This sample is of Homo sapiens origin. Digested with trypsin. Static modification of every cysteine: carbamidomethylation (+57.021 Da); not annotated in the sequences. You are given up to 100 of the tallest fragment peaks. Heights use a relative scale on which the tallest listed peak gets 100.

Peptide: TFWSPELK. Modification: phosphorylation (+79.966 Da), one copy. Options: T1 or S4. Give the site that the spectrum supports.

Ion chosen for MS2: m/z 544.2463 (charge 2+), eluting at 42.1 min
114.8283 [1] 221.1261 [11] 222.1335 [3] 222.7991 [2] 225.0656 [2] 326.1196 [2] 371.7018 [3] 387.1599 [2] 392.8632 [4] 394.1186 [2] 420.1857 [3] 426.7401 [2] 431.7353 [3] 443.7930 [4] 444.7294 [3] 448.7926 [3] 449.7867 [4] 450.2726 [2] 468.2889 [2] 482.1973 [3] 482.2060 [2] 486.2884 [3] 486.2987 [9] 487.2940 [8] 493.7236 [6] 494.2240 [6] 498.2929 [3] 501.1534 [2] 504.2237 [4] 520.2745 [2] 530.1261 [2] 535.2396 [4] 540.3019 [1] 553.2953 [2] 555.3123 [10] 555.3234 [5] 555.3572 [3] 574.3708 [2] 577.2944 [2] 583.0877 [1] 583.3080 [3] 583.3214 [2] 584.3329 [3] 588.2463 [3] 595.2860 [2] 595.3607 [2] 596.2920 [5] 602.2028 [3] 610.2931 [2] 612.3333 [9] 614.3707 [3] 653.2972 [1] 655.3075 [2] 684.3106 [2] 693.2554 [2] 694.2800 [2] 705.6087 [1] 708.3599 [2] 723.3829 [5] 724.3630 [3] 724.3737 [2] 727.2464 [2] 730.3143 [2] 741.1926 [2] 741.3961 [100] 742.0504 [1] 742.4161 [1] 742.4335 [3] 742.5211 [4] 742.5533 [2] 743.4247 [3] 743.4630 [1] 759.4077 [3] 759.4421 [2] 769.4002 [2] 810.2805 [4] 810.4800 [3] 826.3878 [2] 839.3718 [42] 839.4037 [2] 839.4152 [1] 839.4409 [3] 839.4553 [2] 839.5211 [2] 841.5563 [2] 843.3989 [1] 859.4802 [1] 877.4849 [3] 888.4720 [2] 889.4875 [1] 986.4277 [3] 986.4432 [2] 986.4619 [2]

The site is S4, that is, TFWS[+79.9663]PELK. A fit to y6++ at 420.1857, y7++ at 493.7236 and y6 at 839.3718 is obtained with S4 and not with T1.

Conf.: 99%
Fragment matches:
ion	m/z
y4	486.29
y5	653.30
y6	839.37
y6++	420.19
y7	986.44
y7++	493.72
b4	602.20
y4-H2O	468.29
y5-H3PO4	555.31
y6-H3PO4	741.40
y7-H3PO4	888.47
y7-H3PO4++	444.73
b4-H3PO4	504.22
b6-H3PO4	730.31
b6-H2O	810.28
b7-H3PO4	843.40
a2	221.13
prec-H2O++	535.24
FWS[+79.9663] internal	501.15
y7++ isotope	494.22